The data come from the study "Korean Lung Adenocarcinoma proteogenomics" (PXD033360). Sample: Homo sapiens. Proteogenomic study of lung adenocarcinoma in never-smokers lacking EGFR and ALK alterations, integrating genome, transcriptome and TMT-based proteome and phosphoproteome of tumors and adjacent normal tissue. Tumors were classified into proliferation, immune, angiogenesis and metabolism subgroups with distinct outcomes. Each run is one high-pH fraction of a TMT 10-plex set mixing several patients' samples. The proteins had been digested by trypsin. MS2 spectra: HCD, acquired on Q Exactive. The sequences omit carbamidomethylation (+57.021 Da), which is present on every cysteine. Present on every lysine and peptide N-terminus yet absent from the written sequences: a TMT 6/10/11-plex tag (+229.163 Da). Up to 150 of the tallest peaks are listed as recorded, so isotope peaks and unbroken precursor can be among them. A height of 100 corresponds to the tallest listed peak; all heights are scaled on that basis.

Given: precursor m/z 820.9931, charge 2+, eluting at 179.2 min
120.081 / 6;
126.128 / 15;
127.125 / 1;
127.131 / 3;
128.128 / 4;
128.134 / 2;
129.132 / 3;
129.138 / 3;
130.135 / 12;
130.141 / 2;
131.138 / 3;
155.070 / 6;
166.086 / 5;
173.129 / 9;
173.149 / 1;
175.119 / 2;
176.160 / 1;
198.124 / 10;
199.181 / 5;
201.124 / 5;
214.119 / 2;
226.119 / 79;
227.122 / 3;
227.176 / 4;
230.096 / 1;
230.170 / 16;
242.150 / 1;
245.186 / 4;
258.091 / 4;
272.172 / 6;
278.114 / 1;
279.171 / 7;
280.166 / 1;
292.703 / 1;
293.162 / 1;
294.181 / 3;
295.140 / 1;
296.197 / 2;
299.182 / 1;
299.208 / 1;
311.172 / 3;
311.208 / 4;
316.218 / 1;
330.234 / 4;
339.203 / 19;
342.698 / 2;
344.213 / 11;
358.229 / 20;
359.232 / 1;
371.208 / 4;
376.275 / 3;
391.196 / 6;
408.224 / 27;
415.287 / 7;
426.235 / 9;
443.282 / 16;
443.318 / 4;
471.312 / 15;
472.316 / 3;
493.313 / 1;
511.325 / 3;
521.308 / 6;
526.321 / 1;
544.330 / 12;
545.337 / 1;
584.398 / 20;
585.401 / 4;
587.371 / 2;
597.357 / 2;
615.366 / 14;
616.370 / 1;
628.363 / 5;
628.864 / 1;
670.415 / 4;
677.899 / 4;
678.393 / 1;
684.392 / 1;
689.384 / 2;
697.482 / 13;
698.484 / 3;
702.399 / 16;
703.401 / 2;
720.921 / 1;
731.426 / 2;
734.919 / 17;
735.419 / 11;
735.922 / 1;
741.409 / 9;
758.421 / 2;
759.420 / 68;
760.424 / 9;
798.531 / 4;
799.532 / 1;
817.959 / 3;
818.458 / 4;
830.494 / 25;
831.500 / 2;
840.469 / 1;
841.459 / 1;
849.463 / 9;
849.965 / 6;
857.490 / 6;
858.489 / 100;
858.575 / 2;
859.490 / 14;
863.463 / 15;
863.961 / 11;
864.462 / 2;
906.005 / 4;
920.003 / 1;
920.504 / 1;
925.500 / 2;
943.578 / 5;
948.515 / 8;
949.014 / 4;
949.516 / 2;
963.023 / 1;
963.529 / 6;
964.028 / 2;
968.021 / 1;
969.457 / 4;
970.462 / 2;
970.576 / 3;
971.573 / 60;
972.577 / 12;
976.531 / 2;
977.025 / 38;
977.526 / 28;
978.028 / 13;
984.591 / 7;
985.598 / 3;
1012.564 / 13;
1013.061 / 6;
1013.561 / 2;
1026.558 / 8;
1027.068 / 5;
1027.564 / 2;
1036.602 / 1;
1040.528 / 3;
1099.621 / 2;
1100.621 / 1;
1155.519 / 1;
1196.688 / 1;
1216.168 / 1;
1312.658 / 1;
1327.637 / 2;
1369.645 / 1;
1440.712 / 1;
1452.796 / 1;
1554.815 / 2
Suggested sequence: NVTASGVIPQISLI [0.99]
Calculated mass: 1639.9712 Da; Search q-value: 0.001; Protein's organism: Homo sapiens; Peptide ends: one end was not made by the enzyme; Residues the ladder does not order: P9-Q10, I11-S12
Fragment ions:
- 126.128: reporter
- 127.125: reporter
- 127.131: reporter
- 128.128: reporter
- 128.134: reporter
- 129.132: reporter
- 129.138: reporter
- 130.135: reporter
- 130.141: reporter
- 131.138: reporter
- 227.176: y2-H2O
- 230.170: intact tag
- 245.186: y2
- 316.218: a1
- 339.203: int IPQ
- 344.213: b1
- 415.287: a2
- 426.235: int PQIS
- 443.282: b2
- 526.321: b3-H2O
- 544.330: b3
- 545.337: b3 iso1
- 587.371: a4
- 597.357: b4-H2O
- 615.366: b4
- 616.370: b4 iso1
- 670.415: y6
- 684.392: b5-H2O
- 702.399: b5
- 703.401: b5 iso1
- 731.426: a6
- 741.409: b6-H2O
- 759.420: b6
- 760.424: b6 iso1
- 830.494: a7
- 831.500: a7 iso1
- 841.459: b7-NH3
- 858.489: b7
- 859.490: b7 iso1
- 943.578: a8
- 971.573: b8
- 972.577: b8 iso1
- 1196.688: b10